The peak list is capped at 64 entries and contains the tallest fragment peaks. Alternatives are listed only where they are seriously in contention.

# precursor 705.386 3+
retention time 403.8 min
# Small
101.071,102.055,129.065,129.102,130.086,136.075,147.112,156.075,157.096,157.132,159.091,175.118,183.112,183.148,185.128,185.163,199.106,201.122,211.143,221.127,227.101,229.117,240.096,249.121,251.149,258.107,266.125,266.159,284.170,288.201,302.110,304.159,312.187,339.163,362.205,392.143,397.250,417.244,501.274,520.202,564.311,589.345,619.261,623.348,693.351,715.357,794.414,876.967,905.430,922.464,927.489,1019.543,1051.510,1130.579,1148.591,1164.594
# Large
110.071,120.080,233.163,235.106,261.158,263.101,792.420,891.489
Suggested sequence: IFTPILHQIEQGNPELHK - 99%
Modifications: none
Chemical formula: C97H152N26O27
Calculated mass: 2113.1320 Da
Explained intensity: 57%
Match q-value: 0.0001
From protein: Glucose-6-phosphate 1-dehydrogenase (TRIADDRAFT_24087, B3RUQ3)
Location: 426-443
Fragment assignments:
- Q immonium, 101.071
- E immonium, 102.055
- H immonium, 110.071
- F immonium, 120.080
- y1-H2O, 129.102
- y1-NH3, 130.086
- y1, 147.112
- int(PI-CO), 183.148
- int(TP), 199.106
- int(PI), 211.143
- int(FT-CO), 221.127
- int(PE), 227.101
- a2, 233.163
- int(EQ-H2O), 240.096
- int(FT), 249.121
- int(LH), 251.149
- int(EQ), 258.107
- b2, 261.158
- int(HQ), 266.125
- y2-H2O, 266.159
- y2, 284.170
- int(TPI), 312.187
- b3, 362.205
- y3, 397.250
- int(PILHQ), 589.345
- y5, 623.348
- y12^2, 715.357
- y7, 794.414
- y15^2, 876.967
- y8, 922.464
- y16^2, 927.489
- y9, 1051.510
- y10, 1164.594

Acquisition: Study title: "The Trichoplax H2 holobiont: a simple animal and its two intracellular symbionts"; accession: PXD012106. The sample comes from Trichoplax sp. H2. Conditions of this sample: material: whole animals. The proteins were cleaved with trypsin. Mass spectrometer: Q Exactive. Fragmentation method: HCD.